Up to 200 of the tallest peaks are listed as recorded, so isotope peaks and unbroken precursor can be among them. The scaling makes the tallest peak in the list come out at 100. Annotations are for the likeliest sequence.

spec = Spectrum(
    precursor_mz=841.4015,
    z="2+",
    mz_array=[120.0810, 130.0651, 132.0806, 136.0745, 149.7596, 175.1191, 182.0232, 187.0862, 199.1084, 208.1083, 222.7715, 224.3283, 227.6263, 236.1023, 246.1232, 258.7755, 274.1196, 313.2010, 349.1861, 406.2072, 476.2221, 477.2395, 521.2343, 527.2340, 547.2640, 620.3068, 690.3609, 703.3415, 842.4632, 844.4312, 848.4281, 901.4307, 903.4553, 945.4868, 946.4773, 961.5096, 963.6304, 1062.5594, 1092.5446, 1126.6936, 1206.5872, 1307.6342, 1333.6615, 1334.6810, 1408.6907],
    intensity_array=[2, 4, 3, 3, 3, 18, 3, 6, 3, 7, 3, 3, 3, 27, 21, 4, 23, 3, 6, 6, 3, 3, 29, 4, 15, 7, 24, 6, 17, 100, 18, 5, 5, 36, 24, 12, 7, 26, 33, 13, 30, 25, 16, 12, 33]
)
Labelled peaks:
- 120.0810: Imm-F
- 175.1191: y1
- 199.1084: int(TP)
- 246.1232: a2
- 274.1196: b2
- 476.2221: b4
- 547.2640: y4
- 844.4312: y7
- 945.4868: y8
- 1092.5446: y9
- 1206.5872: b11
- 1307.6342: y11
- 1408.6907: y12
Assignment: SWTTNFTPTVAWDR
Match confidence: almost certain, 99%
Competing matches: none close
Chemical formula: C77H108N20O23 | Monoisotopic mass: 1680.7896 Da | Bond coverage: 9 of 13 | Protein's organism: Trichoplusia ni | Precursor neutral mass: 1680.788 Da | Specificity: one end was not made by the enzyme | Order not shown by the fragments: S1-W2, P8-V10, W12-D13

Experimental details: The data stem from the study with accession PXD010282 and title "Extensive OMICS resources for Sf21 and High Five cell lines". The study covers Spodoptera frugiperda and Trichoplusia ni. Experimental condition: strain: High Five; material: cells; extract: tryptic peptides, high pH reversed-phase prefractionated; method: MaxQuant Andromeda peak list, HCD FTMS. The peptides come from proteins digested with trypsin. The peak lists were processed by MaxQuant, which moves fragments of known charge to their 1+ m/z.